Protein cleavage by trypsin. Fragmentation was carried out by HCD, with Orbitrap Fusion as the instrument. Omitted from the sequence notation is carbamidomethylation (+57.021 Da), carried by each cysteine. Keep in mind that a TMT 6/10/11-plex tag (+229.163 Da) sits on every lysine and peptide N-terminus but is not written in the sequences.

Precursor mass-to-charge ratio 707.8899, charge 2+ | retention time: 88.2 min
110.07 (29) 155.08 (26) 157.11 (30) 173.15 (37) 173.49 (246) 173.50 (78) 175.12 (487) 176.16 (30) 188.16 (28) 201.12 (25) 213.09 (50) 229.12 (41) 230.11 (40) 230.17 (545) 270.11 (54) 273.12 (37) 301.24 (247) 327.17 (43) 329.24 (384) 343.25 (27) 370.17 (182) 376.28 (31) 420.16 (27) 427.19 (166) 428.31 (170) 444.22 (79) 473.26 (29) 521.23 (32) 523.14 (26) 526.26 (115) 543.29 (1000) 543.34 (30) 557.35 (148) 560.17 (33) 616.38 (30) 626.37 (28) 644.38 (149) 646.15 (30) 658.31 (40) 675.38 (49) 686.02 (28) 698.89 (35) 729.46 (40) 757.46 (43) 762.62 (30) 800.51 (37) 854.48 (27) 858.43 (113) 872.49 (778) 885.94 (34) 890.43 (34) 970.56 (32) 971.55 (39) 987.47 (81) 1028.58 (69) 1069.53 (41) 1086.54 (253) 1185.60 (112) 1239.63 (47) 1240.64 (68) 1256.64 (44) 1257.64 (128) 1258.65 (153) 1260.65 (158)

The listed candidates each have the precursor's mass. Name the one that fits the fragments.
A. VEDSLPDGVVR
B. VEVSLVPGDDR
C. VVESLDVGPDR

Candidate C, VVESLDVGPDR.

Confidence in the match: near certain, 99%
Peak assignments: GP internal (155.08); y1-H2O (157.11); y1 (175.12); SL internal (201.12); PD internal (213.09); VE internal (229.12); tag ion (230.17); GPD internal (270.11); y2-NH3 (273.12); a1 (301.24); b1 (329.24); y3-NH3 (370.17); y4-NH3 (427.19); b2 (428.31); y4 (444.22); y5-NH3 (526.26); y5 (543.29); b3 (557.35); a4 (616.38); b4-H2O (626.37); b4 (644.38); y6 (658.31); prec-H2O²⁺ (698.89); a5 (729.46); b5 (757.46); b6-H2O (854.48); y8 (858.43); b6 (872.49); b7 (971.55); y9 (987.47); b8 (1028.58); y10 (1086.54)